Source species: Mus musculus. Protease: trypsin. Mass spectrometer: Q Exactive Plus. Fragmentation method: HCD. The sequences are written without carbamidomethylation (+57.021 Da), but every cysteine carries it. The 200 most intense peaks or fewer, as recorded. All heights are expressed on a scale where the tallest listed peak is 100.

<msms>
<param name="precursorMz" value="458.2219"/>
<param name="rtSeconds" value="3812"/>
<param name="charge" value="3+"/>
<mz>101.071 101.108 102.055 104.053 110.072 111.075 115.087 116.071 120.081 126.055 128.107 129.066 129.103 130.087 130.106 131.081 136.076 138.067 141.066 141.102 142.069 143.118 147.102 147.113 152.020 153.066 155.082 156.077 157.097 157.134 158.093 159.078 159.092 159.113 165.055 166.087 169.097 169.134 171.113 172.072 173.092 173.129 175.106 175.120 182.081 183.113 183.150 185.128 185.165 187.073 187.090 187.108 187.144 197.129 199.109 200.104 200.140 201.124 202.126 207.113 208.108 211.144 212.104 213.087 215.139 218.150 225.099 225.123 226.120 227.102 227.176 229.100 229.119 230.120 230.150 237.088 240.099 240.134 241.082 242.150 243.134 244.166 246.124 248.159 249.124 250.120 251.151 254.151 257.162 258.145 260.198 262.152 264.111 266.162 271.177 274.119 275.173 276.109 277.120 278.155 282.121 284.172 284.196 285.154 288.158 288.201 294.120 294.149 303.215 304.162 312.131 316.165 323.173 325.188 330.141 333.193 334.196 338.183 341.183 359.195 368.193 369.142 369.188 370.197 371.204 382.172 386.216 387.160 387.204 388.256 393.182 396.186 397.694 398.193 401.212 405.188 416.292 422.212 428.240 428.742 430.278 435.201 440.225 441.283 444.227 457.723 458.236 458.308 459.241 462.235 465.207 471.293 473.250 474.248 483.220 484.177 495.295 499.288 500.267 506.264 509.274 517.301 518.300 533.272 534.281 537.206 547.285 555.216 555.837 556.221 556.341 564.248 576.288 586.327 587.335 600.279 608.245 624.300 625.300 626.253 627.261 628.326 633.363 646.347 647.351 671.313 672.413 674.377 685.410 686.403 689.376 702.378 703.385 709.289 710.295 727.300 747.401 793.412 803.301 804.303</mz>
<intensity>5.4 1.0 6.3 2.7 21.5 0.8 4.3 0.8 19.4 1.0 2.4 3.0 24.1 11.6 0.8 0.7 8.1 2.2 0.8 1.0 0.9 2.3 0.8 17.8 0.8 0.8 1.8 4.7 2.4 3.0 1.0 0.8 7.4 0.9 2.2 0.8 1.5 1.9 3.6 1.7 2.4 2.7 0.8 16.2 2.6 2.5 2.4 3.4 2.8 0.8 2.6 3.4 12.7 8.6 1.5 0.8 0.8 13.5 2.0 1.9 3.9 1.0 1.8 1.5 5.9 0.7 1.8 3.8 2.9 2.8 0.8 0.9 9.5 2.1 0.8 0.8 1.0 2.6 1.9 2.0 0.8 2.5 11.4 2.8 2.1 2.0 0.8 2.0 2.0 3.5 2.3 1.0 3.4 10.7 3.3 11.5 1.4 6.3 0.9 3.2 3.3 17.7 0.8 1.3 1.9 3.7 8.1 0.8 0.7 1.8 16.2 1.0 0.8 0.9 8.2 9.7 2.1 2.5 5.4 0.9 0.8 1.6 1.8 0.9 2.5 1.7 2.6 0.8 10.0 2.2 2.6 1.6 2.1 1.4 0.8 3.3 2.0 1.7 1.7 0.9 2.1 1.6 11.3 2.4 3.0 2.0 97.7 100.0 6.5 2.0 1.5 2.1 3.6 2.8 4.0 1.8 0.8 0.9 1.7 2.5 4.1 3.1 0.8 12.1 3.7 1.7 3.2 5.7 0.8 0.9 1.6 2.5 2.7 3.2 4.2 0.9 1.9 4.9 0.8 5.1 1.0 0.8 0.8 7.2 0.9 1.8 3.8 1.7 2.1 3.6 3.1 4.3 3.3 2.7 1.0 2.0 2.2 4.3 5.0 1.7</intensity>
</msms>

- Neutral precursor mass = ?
  The neutral mass is 1371.644 Da, from (m/z − 1.00728) × 3.

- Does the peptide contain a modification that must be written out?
  No, there is none to report.

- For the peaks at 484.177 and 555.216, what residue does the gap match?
  gap=71.039; residue=alanine (A); residue mass=71.037

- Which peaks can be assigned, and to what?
  y1 +K at 147.11, y2 +W at 333.19, y3 +E at 462.24, y4 +A at 533.27, y6 +TI at 747.40, b3 +SGH at 282.12, b5 +SD at 484.18, b6 +A at 555.22, b7 +A at 626.25, b8 +T at 727.30, y1-H2O at 129.10, y1-NH3 at 130.09, y2-NH3 at 316.17, y3-H2O at 444.23, y7-NH3++ at 401.21, b3-H2O at 264.11, b6-H2O at 537.21, b7-H2O at 608.25, b8-H2O at 709.29, imm. K at 101.11, imm. E at 102.06, imm. H at 110.07, imm. W at 159.09, imm. H isotope at 111.08, y1-H2O isotope at 130.11, y2 isotope at 334.20, b6 isotope at 556.22, b7 isotope at 627.26, b8-H2O isotope at 710.30

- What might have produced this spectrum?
  1) SGHSDAATIAEWK - very high

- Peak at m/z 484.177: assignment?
  For m/z 484.177, the assignment is b5: the first 5 residues (SGHSD), charge 1+.

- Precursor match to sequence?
  The m/z calculates to 458.2212, so the error is +1.4 ppm.

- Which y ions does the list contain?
  y1, y2, y3, y4 and y6.